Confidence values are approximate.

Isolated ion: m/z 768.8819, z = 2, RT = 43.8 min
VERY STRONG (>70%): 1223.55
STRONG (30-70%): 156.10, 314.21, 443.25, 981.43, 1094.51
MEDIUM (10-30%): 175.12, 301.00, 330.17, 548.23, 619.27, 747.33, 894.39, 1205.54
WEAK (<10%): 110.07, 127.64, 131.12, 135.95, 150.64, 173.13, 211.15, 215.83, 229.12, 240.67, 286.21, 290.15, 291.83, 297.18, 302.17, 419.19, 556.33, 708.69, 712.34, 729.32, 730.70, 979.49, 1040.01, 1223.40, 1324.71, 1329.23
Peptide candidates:
1. IK(+72.02)ELSFQAEEDR (90%)
Elemental formula: C66H105N17O25
Precursor mass error: +1.6 ppm
Explained intensity: 79%
Cleavages seen: 11 of 11
Observed mass: 1535.749 Da
Order not fixed by the main ion series: none
Identified fragments:
mz,ion
1223.55,y10
981.43,y8
314.21,b2
443.25,b3
1094.51,y9
894.39,y7
175.12,y1
619.27,y5
747.33,y6
330.17,int. K(+72.02)E
1205.54,y10-H2O
548.23,y4
297.18,b2-NH3
556.33,b4
290.15,y2
712.34,y11 2+
419.19,y3
302.17,int. K(+72.02)E-CO
286.21,a2
729.32,y6-H2O

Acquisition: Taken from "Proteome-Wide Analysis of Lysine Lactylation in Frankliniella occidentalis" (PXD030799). The biological material was derived from Frankliniella sp. BIOUG14947-G11. The digest was prepared with trypsin. The instrument in this experiment was Q Exactive HF; ions were fragmented by HCD.